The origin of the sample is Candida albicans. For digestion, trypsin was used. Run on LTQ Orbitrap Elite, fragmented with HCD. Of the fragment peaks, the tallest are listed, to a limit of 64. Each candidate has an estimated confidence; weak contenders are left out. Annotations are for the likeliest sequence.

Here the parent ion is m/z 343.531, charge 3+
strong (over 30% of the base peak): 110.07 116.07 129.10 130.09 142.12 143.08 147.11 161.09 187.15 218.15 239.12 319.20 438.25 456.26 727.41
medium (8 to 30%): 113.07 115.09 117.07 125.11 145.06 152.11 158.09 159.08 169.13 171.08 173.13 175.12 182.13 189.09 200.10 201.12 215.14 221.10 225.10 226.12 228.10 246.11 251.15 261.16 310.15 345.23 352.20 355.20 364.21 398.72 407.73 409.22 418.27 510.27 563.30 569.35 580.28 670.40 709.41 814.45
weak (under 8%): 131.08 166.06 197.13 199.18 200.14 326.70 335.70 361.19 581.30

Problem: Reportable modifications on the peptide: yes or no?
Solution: The answer is no.

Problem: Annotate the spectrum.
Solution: y1+ +K (147.11), y2+ +A (218.15), y3+ +T (319.20), y4+ +H (456.26), y5+ +I (569.35), y6+ +T (670.40), y6++ (335.70), y7+ +G (727.41), y7++ (364.21), y8+ +S (814.45), y8++ (407.73), b2+ +LT (215.14), y1-H2O+ (129.10), y1-NH3+ (130.09), y2-H2O+ (200.14), y2-NH3+ (201.12), y4-H2O+ (438.25), y6-H2O++ (326.70), y7-H2O+ (709.41), y7-H2O++ (355.20), y8-H2O++ (398.72), b2-H2O+ (197.13), a2+ (187.15), int. SG-CO (117.07), int. GT-CO (131.08), int. SG (145.06), int. GT (159.08), int. TS-CO (161.09), int. TS-H2O (171.08), int. TS (189.09), int. HT-H2O (221.10), int. TSG-H2O (228.10), int. HT (239.12), int. TSG (246.11), int. IH (251.15), int. HTA (310.15), int. TIH (352.20), int. GTIH (409.22), immonium H (110.07)

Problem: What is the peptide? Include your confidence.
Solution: LTSGTIHTAK [0.99]

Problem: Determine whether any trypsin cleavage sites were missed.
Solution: No missed sites.

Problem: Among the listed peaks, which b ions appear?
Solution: b2.

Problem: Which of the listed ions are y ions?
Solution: y1, y2, y3, y4, y5, y6, y7 and y8.

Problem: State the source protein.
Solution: Pyridine nucleotide-disulfide oxidoreductase family protein (FOB64_005381, A0A8H6BWL4), residues 74 to 83; number of other genes with the same peptide: 1.